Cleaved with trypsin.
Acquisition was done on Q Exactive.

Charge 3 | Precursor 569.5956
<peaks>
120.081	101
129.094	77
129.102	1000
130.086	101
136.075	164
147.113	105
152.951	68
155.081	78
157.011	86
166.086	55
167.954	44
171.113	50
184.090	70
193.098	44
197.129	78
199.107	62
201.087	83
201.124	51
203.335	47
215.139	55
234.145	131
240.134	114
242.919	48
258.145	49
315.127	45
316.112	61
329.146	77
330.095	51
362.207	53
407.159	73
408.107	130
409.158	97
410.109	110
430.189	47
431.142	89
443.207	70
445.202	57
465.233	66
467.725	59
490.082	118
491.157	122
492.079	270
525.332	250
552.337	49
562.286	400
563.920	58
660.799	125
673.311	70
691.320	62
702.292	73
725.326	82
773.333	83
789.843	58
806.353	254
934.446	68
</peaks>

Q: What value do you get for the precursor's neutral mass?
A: Applying (m/z − 1.00728) × 3 yields 1705.765 Da.

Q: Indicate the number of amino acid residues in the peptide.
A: Number of residues: 16.

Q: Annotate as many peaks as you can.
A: [(129.102, "y1-H2O"), (130.086, "y1-NH3"), (147.113, "y1"), (234.145, "y2"), (240.134, "b2-H2O"), (258.145, "b2"), (316.112, "internal AED"), (329.146, "internal PSGS"), (465.233, "y5"), (467.725, "y9^2"), (562.286, "y6"), (563.920, "precursor-NH3^3"), (660.799, "y13^2"), (673.311, "y7-H2O"), (691.320, "y7"), (702.292, "b6"), (725.326, "y14^2"), (773.333, "b7"), (789.843, "y15^2"), (806.353, "y8"), (934.446, "y9")]

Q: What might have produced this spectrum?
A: {"KEEAEDAKDEPSGSSK": "99%"}

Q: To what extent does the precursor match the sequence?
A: Calc. m/z 569.5954, error +0.4 ppm.

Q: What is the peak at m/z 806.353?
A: m/z 806.353 corresponds to y8, i.e. the last 8 residues (DEPSGSSK), charge 1+.

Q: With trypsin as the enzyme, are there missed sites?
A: Missed cleavage count: 2; located after K1 and K8.

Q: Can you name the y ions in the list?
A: y1, y2, y5, y6, y7, y8, y9, y13, y14 and y15.